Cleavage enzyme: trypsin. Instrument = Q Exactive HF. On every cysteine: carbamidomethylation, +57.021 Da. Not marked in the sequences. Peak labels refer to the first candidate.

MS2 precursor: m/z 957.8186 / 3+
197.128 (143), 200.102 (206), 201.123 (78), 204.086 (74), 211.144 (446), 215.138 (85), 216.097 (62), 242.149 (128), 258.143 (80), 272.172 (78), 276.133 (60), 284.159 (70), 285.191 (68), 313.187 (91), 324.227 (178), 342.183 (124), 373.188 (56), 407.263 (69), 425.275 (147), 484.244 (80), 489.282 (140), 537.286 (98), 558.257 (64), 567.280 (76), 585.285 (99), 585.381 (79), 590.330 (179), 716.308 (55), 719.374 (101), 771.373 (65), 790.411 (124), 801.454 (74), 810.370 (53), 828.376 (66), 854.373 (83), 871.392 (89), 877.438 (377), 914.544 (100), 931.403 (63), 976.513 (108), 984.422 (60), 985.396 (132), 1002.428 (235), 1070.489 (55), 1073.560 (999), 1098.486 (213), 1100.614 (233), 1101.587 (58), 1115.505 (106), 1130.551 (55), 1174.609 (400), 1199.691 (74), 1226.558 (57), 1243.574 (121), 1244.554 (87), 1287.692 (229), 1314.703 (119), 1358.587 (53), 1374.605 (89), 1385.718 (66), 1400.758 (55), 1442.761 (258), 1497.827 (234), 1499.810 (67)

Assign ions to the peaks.
internal PV	197.13
b(3)	200.10
internal LS	201.12
internal PI	211.14
internal IT	215.14
internal SQ	216.10
internal LQ	242.15
internal VSA	258.14
internal PVS	284.16
y(3)-H2O	285.19
b(4)	313.19
internal PII	324.23
internal MPI	342.18
internal MLQ	373.19
internal PIIT	425.28
y(4)	489.28
y(10)++	537.29
internal PVSAET	585.29
y(5)	590.33
y(6)	719.37
y(7)	790.41
b(9)-NH3	854.37
b(9)	871.39
y(8)	877.44
y(9)	976.51
b(10)-H2O	984.42
b(10)-NH3	985.40
b(10)	1002.43
y(10)	1073.56
b(11)-NH3	1098.49
b(11)	1115.51
y(11)	1174.61
b(12)-NH3	1226.56
b(12)	1243.57
y(12)	1287.69
b(13)	1374.61
y(13)	1400.76
y(14)	1497.83

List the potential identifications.
- GAALSQNDNMLQMPIITPVSAETWGVK: 0.99